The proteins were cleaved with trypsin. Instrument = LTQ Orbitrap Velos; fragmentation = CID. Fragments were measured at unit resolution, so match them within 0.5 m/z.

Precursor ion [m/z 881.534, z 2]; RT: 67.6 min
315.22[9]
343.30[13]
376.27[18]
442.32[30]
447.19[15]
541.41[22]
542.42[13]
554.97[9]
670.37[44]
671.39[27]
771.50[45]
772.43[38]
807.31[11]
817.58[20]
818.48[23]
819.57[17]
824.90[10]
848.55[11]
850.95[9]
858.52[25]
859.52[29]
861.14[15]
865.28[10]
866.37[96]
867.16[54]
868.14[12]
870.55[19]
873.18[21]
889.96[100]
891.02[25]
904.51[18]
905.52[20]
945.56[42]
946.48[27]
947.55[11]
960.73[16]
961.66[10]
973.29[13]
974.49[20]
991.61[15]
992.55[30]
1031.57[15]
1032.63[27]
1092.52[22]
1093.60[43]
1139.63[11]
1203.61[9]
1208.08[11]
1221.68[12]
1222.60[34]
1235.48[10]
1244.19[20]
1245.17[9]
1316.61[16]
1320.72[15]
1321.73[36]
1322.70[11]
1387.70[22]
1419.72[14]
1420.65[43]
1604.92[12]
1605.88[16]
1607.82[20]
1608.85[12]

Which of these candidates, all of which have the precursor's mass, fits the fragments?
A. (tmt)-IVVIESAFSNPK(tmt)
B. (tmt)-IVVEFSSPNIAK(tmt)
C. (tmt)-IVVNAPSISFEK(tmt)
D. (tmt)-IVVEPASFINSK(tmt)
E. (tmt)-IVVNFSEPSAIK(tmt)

B - (tmt)-IVVEFSSPNIAK(tmt).

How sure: near certain, 99%
Labelled peaks:
315.22  a1
343.30  b1
376.27  y1
442.32  b2
447.19  y2
541.41  b3
670.37  b4
771.50  y5
817.58  b5
858.52  y6
904.51  b6
945.56  y7
946.48  y7 isotope
991.61  b7
1092.52  y8
1203.61  y9-H2O
1221.68  y9
1320.72  y10
1419.72  y11